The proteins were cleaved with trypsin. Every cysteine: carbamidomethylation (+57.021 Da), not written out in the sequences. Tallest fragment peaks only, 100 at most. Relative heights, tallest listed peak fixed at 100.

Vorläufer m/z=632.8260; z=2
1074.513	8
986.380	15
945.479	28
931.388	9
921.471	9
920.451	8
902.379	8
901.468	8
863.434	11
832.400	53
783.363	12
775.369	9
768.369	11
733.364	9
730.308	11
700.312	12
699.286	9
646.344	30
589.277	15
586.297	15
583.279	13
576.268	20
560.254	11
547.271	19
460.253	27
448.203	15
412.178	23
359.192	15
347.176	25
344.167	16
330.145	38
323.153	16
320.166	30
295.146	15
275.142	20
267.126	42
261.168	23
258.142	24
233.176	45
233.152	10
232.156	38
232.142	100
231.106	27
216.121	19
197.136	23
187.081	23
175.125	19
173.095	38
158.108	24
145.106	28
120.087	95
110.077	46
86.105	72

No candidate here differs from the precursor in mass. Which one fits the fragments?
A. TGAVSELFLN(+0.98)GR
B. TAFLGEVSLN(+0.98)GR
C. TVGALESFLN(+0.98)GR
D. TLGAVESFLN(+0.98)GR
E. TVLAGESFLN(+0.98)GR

Option B, TAFLGEVSLN(+0.98)GR. b and y ions matched in the spectrum: 4 for A, 11 for B, 5 for C, 4 for D and 4 for E.

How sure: very high
Marked peaks: {"173.095": "b2", "175.125": "y1", "232.142": "y2", "320.166": "b3", "330.145": "y3-NH3", "347.176": "y3", "460.253": "y4", "547.271": "y5", "646.344": "y6", "775.369": "y7", "832.400": "y8", "945.479": "y9"}